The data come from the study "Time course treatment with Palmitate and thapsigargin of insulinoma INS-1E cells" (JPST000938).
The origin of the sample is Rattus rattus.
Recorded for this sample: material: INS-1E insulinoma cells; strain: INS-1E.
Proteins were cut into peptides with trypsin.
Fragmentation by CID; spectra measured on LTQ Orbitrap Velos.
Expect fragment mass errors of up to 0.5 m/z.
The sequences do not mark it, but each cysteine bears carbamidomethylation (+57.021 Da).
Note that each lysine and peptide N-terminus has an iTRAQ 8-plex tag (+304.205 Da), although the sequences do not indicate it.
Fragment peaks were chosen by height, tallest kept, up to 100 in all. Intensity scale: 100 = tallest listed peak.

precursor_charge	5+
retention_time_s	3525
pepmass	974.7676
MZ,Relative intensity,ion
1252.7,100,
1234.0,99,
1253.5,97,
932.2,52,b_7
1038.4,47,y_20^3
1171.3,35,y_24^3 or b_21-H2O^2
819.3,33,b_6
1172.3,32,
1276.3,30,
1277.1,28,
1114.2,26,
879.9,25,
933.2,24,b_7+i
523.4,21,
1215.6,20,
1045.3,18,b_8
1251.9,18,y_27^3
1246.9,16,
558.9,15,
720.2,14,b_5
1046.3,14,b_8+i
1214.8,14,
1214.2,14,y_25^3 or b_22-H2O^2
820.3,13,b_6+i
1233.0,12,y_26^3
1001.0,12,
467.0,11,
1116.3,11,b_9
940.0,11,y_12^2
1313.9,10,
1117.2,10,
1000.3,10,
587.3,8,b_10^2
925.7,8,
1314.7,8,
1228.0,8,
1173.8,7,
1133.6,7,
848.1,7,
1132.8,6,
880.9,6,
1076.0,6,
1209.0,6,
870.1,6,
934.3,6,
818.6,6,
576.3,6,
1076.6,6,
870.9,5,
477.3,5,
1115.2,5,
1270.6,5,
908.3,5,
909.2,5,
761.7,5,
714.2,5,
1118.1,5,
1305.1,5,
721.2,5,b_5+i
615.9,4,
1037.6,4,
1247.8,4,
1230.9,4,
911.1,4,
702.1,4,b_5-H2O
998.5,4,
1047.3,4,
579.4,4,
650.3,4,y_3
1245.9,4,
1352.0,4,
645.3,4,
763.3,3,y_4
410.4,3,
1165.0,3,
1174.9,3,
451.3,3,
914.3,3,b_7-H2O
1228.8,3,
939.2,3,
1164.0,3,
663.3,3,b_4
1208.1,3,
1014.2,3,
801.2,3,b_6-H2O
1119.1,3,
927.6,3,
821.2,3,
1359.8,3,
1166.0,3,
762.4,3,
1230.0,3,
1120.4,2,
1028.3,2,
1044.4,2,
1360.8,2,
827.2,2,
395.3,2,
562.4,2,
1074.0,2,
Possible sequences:
1. GDVSGVLIAGGENGNIILYDPSKIIAGDKEVVIAQK: 99%
Modifications: only the fixed ones
Formula: C190[13C]28H366N54[15N]4O65
Calculated mass: 4868.7938 Da
Precursor mass error: +1.6 ppm
Explained intensity: 30%
Bonds covered: 11 of 35